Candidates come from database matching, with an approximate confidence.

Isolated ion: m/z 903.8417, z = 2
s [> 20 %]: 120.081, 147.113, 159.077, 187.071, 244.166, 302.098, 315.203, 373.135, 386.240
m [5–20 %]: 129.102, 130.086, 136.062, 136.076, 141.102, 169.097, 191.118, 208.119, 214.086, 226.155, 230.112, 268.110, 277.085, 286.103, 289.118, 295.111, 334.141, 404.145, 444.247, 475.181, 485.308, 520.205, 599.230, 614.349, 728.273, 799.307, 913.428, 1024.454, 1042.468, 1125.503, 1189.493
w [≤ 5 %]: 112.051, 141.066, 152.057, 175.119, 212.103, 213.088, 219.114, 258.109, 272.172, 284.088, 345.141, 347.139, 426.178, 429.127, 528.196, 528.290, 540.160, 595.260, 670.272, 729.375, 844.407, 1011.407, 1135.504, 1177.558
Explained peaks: 147.113 y1, 244.166 y2, 315.203 y3, 386.240 y4, 485.308 y5, 614.349 y6, 729.375 y7, 844.407 y8, 1011.407 y9, 187.071 b2, 302.098 b3, 373.135 b4, 520.205 b5, 129.102 y1-H2O, 130.086 y1-NH3, 226.155 y2-H2O, 913.428 y9-H3PO4, 1042.468 y10-H3PO4, 1189.493 y11-H3PO4, 595.260 y11-H3PO4++, 284.088 b3-H2O, 159.077 a2, 345.141 a4, 141.102 internal AP-CO, 169.097 internal AP, 191.118 internal AF-CO, 219.114 internal AF, 258.109 internal ADA, 277.085 internal M(+15.99)E, 295.111 internal FM(+15.99), 334.141 internal DAF, 120.081 imm(F)
Peptide: DADAFM(+15.99)ES(+79.97)DDEVAAPK (confident, 99%)
PTMs: oxidation on M6 and phosphorylation on S8 | Precursor mass error: -0.8 ppm | Backbone bonds with an ion: 13 of 15 | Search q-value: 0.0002 | Protein: Eukaryotic translation initiation factor 3 subunit C (nip-1, Q7SBD4) | Location: 203-218 | Residues the ladder does not order: D1-A2, M6-E7

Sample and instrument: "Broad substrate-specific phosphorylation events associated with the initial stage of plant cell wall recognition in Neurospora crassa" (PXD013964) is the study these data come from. Species sampled: Neurospora crassa. Sample details: strain: FGSC 2489; genotype: wild type; medium: Vogel's salts, pre-grown on 2% sucrose; treatment: D-galacturonic acid + L-rhamnose; dose: 1 mM each; time: 2 minute; extract: IMAC phosphopeptide enrichment. The peptides result from digestion with trypsin. Measurements were performed with Q Exactive as the instrument.